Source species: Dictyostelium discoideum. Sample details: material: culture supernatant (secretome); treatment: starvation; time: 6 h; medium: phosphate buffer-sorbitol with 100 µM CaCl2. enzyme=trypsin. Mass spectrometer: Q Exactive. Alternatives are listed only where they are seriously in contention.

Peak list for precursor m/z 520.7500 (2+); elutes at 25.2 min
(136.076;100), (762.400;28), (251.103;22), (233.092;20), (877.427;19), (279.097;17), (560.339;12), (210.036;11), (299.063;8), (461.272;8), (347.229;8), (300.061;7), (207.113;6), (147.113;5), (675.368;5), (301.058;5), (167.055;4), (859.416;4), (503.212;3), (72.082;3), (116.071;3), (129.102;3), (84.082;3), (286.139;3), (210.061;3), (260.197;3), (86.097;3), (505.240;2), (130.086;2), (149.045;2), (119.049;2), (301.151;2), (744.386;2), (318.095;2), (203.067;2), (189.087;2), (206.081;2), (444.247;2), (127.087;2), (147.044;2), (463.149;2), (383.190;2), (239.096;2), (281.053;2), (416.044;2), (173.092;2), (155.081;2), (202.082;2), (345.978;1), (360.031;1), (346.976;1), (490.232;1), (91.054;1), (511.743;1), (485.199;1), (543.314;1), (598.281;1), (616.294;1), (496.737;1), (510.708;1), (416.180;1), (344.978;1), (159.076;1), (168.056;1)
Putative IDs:
  YDSDVNSLK | 99%
Modifications: none
Matched intensity: 70%
Bonds covered: 8 of 8
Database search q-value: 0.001
Protein: Uncharacterized protein (DDB_G0270686, Q55CT9)
Taxon: Dictyostelium discoideum
Residues the ladder does not order: none
Explained peaks: immonium V (72.08), immonium K-NH3 (84.08), immonium L/I (86.10), y1-H2O (129.10), y1-NH3 (130.09), immonium Y (136.08), y1 (147.11), int NS (202.08), int DS (203.07), a2 (251.10), y2 (260.20), b2 (279.10), int VNS (301.15), int DSD (318.10), y3 (347.23), int SDVN (416.18), y4-NH3 (444.25), y4 (461.27), b4-H2O (463.15), p-H2O(2+) (511.74), y5-NH3 (543.31), y5 (560.34), y6 (675.37), y7-H2O (744.39), y7 (762.40), y8-H2O (859.42), y8 (877.43)